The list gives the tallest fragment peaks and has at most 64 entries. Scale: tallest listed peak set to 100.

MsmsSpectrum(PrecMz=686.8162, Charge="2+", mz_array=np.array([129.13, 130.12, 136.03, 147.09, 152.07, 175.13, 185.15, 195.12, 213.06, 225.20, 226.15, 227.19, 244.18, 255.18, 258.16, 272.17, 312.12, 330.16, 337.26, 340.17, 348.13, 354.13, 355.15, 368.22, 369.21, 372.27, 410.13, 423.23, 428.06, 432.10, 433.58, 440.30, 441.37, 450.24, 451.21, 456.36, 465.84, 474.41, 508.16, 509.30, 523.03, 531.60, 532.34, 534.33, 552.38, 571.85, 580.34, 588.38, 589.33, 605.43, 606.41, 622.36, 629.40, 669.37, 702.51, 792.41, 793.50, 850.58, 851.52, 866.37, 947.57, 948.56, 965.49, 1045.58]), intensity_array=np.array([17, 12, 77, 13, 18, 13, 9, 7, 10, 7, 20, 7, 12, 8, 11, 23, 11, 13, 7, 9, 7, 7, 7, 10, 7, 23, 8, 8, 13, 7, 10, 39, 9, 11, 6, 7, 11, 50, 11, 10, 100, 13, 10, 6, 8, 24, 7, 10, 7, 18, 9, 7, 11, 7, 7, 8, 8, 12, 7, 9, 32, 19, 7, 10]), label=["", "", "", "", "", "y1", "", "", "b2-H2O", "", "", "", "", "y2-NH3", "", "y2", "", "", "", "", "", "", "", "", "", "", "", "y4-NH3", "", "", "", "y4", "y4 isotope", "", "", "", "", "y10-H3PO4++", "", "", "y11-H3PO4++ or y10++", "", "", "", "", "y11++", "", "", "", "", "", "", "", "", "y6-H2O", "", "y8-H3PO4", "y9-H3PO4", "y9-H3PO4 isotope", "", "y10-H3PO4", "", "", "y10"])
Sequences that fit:
- ETPPGGNLS[Phospho]PAPR - 99%
Intensity explained: 39%
Cleavages seen: 5 of 12
Source protein: Protein PRRC2A (Prrc2a, Q7TSC1)
Species: Mus musculus
Measured neutral mass: 1371.618 Da

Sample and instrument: The sample was prepared from Mus musculus. Data were collected on Orbitrap Fusion Lumos. The fragment scans are low resolution (about ±0.5 m/z).